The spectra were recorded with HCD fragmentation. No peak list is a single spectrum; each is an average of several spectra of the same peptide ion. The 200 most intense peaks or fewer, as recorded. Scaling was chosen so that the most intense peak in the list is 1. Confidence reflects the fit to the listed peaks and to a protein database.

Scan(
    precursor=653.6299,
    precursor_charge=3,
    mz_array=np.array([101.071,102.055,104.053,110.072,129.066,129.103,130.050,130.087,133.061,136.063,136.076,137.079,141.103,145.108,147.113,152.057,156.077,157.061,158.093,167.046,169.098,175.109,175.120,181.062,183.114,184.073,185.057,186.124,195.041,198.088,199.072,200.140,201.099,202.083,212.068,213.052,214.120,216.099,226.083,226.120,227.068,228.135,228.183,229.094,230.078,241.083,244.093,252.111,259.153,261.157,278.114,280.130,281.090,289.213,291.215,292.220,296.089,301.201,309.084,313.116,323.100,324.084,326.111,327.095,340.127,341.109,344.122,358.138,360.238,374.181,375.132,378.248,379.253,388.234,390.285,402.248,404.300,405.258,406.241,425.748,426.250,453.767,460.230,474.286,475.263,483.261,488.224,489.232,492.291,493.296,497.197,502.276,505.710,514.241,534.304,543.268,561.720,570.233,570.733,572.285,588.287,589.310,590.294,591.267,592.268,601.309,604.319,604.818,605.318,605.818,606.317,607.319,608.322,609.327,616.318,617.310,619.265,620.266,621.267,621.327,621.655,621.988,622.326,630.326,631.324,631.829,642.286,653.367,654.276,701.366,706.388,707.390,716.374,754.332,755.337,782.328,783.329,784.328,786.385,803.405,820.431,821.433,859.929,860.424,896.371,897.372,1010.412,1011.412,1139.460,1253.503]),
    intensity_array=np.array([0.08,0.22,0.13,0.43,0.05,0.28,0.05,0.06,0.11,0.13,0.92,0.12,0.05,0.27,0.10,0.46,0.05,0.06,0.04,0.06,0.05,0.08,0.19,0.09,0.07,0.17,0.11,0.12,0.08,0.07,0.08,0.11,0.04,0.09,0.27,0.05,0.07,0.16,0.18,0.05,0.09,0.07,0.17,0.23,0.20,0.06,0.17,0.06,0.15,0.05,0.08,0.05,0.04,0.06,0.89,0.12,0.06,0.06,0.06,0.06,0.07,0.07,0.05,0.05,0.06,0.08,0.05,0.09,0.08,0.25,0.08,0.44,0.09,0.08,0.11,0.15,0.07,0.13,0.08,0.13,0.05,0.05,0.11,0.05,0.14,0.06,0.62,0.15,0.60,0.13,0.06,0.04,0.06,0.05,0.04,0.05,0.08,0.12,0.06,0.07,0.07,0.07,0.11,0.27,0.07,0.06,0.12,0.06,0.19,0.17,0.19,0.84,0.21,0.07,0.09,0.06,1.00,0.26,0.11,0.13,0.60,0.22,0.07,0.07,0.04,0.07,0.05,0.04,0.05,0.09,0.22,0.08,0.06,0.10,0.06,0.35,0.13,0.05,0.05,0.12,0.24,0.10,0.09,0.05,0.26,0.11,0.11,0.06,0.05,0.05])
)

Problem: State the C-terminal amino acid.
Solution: Lysine, written K.

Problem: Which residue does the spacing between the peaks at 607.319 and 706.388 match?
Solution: It works out to 99.069, which fits valine (V) (residue mass 99.068).

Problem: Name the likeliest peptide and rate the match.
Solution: [iTRAQ4plex]-NDNMYNNENVDNSK[iTRAQ4plex]
Posterior probability: 99%

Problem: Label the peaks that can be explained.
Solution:
m/z 102.06: imm. E
m/z 104.05: imm. M
m/z 136.08: imm. Y
m/z 137.08: imm. Y iso1
m/z 145.11: whole tag
m/z 184.07: int(NS-H2O)
m/z 186.12: int(NV-CO)
m/z 201.10: int(NN-CO)
m/z 202.08: int(NS)
m/z 214.12: int(NV)
m/z 216.10: int(NE-CO)
m/z 226.08: int(NE-H2O)
m/z 229.09: int(NN)
m/z 230.08: int(DN)
m/z 244.09: int(NE)
m/z 259.15: b(1)
m/z 278.11: int(YN)
m/z 291.22: y(1)
m/z 292.22: y(1) iso1
m/z 340.13: int(NNE-H2O)
m/z 358.14: int(NNE)
m/z 360.24: y(2)-H2O
m/z 374.18: b(2)
m/z 378.25: y(2)
m/z 379.25: y(2) iso1
m/z 460.23: a(3)
m/z 474.29: y(3)-H2O
m/z 475.26: y(3)-NH3
m/z 488.22: b(3)
m/z 489.23: b(3) iso1
m/z 492.29: y(3)
m/z 493.30: y(3) iso1
m/z 589.31: y(4)-H2O
m/z 590.29: y(4)-NH3
m/z 591.27: a(4)
m/z 592.27: a(4) iso1
m/z 607.32: y(4)
m/z 608.32: y(4) iso1
m/z 609.33: y(4) iso2
m/z 619.27: b(4)
m/z 620.27: b(4) iso1
m/z 621.27: b(4) iso2
m/z 706.39: y(5)
m/z 707.39: y(5) iso1
m/z 754.33: a(5)
m/z 755.34: a(5) iso1
m/z 782.33: b(5)
m/z 783.33: b(5) iso1
m/z 784.33: b(5) iso2
m/z 803.41: y(6)-NH3
m/z 820.43: y(6)
m/z 821.43: y(6) iso1
m/z 896.37: b(6)
m/z 897.37: b(6) iso1
m/z 1010.41: b(7)
m/z 1011.41: b(7) iso1
m/z 1139.46: b(8)
m/z 1253.50: b(9)

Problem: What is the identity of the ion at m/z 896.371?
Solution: The ion b(6) gives the peak at m/z 896.371; it corresponds to the first 6 residues (NDNMYN), charge 1+.

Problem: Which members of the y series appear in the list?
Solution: y1, y2, y3, y4, y5 and y6.

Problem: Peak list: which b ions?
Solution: b1, b2, b3, b4, b5, b6, b7, b8 and b9.